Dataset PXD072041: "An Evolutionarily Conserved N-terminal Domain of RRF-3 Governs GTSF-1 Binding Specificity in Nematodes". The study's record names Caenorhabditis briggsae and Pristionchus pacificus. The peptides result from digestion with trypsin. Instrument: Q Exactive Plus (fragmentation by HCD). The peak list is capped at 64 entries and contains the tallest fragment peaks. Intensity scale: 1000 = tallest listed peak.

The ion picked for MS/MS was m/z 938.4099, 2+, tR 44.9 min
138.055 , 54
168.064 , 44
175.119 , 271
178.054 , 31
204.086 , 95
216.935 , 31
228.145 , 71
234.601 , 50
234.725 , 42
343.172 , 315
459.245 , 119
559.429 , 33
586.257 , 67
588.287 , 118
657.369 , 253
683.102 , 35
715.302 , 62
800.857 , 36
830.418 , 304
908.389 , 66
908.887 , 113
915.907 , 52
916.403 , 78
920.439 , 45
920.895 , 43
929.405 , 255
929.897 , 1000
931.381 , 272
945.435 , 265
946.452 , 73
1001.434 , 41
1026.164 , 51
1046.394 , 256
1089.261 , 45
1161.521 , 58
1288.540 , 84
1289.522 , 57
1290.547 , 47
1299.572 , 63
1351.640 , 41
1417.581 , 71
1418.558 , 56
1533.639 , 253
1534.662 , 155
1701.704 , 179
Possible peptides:
* RADNEETDDIEEFHR: near certain
Theoretical neutral mass: 1874.8031 Da
Error: +1.1 ppm
Bonds covered: 9 of 14
Source protein: Uncharacterized protein (WBGene00111438, A0A454XUG5)
Observed mass: 1874.805 Da
Stretches of unproven order: R1-A2, N4-E5, T7-D8, I10-E11, F13-H14
Fragment ions: {"y1": 175.119, "b2": 228.145, "b3": 343.172, "y3": 459.245, "b5": 586.257, "y4": 588.287, "b6": 715.302, "y6": 830.418, "precursor-H2O++": 929.405, "precursor-NH3++": 929.897, "b8": 931.381, "y7": 945.435, "b9": 1046.394, "y9": 1161.521, "b11": 1288.540, "y10": 1290.547, "b12": 1417.581, "y12": 1533.639, "b14": 1701.704}